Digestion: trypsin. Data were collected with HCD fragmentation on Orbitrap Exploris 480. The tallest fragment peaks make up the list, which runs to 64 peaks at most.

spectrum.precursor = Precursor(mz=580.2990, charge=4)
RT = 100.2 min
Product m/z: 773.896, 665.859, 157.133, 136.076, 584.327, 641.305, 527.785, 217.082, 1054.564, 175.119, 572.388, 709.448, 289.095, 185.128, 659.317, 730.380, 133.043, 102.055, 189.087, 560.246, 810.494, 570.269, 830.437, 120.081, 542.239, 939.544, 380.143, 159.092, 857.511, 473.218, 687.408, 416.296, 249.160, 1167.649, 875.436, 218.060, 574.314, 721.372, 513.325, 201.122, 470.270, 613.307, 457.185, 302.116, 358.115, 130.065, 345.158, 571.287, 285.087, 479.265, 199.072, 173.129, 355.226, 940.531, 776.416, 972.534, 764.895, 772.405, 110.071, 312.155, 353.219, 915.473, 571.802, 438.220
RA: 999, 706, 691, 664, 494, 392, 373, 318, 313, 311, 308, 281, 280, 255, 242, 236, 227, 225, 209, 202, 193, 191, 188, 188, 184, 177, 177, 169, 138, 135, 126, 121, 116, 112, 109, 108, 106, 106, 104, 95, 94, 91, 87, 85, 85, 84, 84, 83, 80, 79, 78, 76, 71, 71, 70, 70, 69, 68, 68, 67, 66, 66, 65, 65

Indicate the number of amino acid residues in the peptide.
21 amino acid residues.

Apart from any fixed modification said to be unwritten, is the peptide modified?
Yes. The peptide carries the following: carbamidomethylation on C3.

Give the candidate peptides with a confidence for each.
{"ALC(cam)GASVISEYLDETHGVLKR": "confident"}

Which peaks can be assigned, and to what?
* 102.055 = immonium E
* 110.071 = immonium H
* 133.043 = immonium C(cam)
* 136.076 = immonium Y
* 157.133 = a(2)
* 173.129 = int. IS-28
* 175.119 = y(1)
* 185.128 = b(2)
* 189.087 = int. SE-28
* 199.072 = int. SE-18
* 201.122 = int. IS
* 217.082 = int. SE
* 218.060 = int. C(cam)G
* 289.095 = int. C(cam)GA
* 345.158 = b(3)
* 355.226 = y(6)(2+)
* 380.143 = int. SEY
* 416.296 = y(3)
* 470.270 = y(8)(2+)
* 473.218 = b(5)
* 527.785 = y(9)(2+)
* 542.239 = b(6)-18
* 560.246 = b(6)
* 572.388 = y(5)
* 584.327 = y(10)(2+)
* 641.305 = b(7)-18
* 659.317 = b(7)
* 665.859 = y(11)(2+)
* 709.448 = y(6)
* 721.372 = y(12)-18(2+)
* 730.380 = y(12)(2+)
* 764.895 = y(13)-18(2+)
* 772.405 = b(8)
* 773.896 = y(13)(2+)
* 810.494 = y(7)
* 830.437 = y(14)(2+)
* 939.544 = y(8)
* 1054.564 = y(9)
* 1167.649 = y(10)

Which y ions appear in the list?
y1, y3, y5, y6, y7, y8, y9, y10, y11, y12, y13 and y14.

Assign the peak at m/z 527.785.
The m/z 527.785 peak is y(9)(2+), meaning the last 9 residues (DETHGVLKR), charge 2+.

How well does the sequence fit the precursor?
Against the calculated m/z of 580.3007, the error is -2.9 ppm.